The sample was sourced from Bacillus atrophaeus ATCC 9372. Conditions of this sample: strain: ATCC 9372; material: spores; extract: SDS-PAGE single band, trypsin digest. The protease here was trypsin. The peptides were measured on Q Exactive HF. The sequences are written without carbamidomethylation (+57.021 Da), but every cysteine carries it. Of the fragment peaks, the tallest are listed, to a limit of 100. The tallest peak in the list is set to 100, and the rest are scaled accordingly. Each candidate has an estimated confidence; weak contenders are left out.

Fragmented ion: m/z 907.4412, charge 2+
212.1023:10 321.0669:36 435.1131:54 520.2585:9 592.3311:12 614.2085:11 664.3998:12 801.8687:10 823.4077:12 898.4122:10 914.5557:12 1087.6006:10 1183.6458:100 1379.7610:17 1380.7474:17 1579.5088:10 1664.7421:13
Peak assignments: y6 (664.3998) | y8 (914.5557) | y11 (1183.6458) | y11 2+ (592.3311) | y13 (1379.7610) | b2 (321.0669) | b3 (435.1131) | b5-NH3 (614.2085) | NP internal (212.1023)
Match: CCNPVPGDHIVGFITK
Confidence in the match: 0.90
Other candidates: n/a
Modified residues: only the fixed ones | Precursor error: +1.5 ppm | Bonds covered: 5 of 15 | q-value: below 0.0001 | Organism: Bacillus atrophaeus | Neutral mass: 1812.868 Da | Residues whose order the peaks leave open: P4-V5, P6-D8, H9-I10, V11-K16